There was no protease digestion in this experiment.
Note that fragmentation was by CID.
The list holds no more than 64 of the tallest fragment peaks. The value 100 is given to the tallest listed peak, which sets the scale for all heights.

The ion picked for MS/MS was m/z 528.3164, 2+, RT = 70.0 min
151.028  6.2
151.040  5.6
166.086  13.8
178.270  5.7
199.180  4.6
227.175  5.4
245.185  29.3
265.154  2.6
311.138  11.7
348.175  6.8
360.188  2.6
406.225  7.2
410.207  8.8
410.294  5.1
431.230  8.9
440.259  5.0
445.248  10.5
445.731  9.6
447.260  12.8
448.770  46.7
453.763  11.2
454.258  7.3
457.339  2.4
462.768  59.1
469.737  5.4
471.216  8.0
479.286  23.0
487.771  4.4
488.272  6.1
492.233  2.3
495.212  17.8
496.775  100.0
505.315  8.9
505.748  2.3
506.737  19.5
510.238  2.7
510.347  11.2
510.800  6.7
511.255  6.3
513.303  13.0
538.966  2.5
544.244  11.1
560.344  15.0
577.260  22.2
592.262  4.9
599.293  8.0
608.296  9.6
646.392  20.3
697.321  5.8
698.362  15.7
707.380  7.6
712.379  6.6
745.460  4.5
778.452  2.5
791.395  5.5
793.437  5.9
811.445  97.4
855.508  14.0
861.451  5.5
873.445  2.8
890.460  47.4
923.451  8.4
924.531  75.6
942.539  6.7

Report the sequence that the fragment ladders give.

Charge 2+ and m/z 528.3164 put the neutral mass of the precursor at 1054.618 Da.

Take water plus a proton (19.018) as the start and read the y series from the C-terminus:
y2 245.185: +226.167 = a mass that would fit L/I + L/I
y4 457.339: +212.154 = perhaps L/I + V (order unknown)
y(n) 855.508: +398.169 = unidentified residues
y(n) 942.539: +87.031 = S
From the final y ion to the whole peptide (MH+): 113.09 = L/I

b series, N-terminal end first, starting from the mass of a proton (1.007):
b(n) 599.293: +598.286 = unidentified residues
b(n) 698.362: +99.069 = V
b(n) 811.445: +113.083 = L/I
b(n) 924.531: +113.086 = L/I
Last b ion to whole peptide (MH+, less water): 113.08 = L/I

These steps get as far as LS[gap 398.169]VLLL, leaving the gaps open. Leu and Ile weigh the same, so both are written L.

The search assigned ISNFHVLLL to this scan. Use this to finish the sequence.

Gap 398.169 -> NFH (398.170)
Calculated mass 1054.618 Da; observed 1054.618 Da.

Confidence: near certain
Ions assigned:
- 227.18: y2-H2O
- 245.19: y2
- 406.23: b7++
- 453.76: b8-H2O++
- 454.26: b8-NH3++
- 457.34: y4
- 462.77: b8++
- 599.29: b5
- 698.36: b6
- 793.44: b7-H2O
- 811.45: b7
- 855.51: y7
- 924.53: b8
- 942.54: y8